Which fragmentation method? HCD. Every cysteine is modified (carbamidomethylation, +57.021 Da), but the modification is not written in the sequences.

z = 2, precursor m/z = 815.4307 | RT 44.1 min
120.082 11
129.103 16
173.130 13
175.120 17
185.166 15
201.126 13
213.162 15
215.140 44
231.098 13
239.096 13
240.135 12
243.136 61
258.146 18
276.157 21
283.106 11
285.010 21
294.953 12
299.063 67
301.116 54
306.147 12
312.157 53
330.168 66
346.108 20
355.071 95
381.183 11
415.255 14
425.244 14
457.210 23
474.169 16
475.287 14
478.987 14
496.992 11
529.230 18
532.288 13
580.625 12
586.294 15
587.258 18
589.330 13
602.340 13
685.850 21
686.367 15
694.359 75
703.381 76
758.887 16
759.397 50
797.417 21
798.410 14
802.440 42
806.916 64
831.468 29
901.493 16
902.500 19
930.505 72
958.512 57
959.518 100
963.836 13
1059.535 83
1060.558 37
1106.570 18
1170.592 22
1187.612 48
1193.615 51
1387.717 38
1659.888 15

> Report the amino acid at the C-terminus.
It is lysine (K).

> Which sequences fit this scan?
IESLQEQVNNAKEK (confidence 0.99)

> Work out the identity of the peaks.
y9 1059.535
y6 703.381
y12++ 694.359
y8 930.505
b3 330.168
precursor-NH3++ 806.916
b2 243.136
b3-H2O 312.157
y10 1187.612
a2 215.140
y7 802.440
y12 1387.717
y10-NH3 1170.592
y2 276.157
y12-NH3++ 685.850
y2-H2O 258.146
y13++ 758.887
y1-H2O 129.103
b4-H2O 425.244
y4 475.287
y5 589.330
int SL-CO 173.130
int SL 201.126

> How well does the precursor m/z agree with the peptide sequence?
Calc. m/z 815.4258, error +6.1 ppm.

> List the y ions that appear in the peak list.
y2, y4, y5, y6, y7, y8, y9, y10, y12 and y13.

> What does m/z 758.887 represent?
The annotation at m/z 758.887 is y13++, which stands for the last 13 residues (ESLQEQVNNAKEK), charge 2+.